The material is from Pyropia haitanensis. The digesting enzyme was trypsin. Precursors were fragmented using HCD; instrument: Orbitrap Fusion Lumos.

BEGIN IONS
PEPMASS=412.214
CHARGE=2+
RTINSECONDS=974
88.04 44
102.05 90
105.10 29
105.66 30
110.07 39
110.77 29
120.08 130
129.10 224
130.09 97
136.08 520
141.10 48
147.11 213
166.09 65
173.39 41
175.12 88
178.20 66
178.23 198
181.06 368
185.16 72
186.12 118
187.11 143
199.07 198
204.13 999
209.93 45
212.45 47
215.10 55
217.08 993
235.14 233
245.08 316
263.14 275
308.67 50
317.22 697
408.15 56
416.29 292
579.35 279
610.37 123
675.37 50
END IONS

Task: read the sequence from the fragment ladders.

The 2+ precursor at m/z 412.214 corresponds to a neutral mass of 822.413 Da.

y series read C-terminus first; origin at water plus a proton (19.018):
y1 147.11: +128.09 = K
y2 204.13: +57.02 = G
y3 317.22: +113.09 = L/I
y4 416.29: +99.07 = V
y5 579.35: +163.06 = Y
From the last y ion up to MH+: 244.07 = a gap (could be D + E, or M(+15.99) + P, in either order)

Beginning at a proton (1.007), read the b ions from the N-terminus:
b2 245.08: +244.07 = a gap (could be D + E, or M(+15.99) + P, in either order)
b3 408.15: +163.07 = Y

Partial sequence: {244.07}YVLGK. Mass does not tell L from I, so L stands for either.

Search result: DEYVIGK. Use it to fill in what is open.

- DE: calculated 244.070, observed 244.07
Its calculated mass is 822.412 Da, and the precursor gives 822.413.

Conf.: secure, 99%
Ions assigned: {"88.04": "a(1)", "102.05": "immonium E", "129.10": "y(1)-H2O", "130.09": "y(1)-NH3", "136.08": "immonium Y", "147.11": "y(1)", "186.12": "y(2)-H2O", "187.11": "y(2)-NH3", "204.13": "y(2)", "217.08": "a(2)", "235.14": "YV-CO internal", "245.08": "b(2)", "263.14": "YV internal", "317.22": "y(3)", "408.15": "b(3)", "416.29": "y(4)", "579.35": "y(5)"}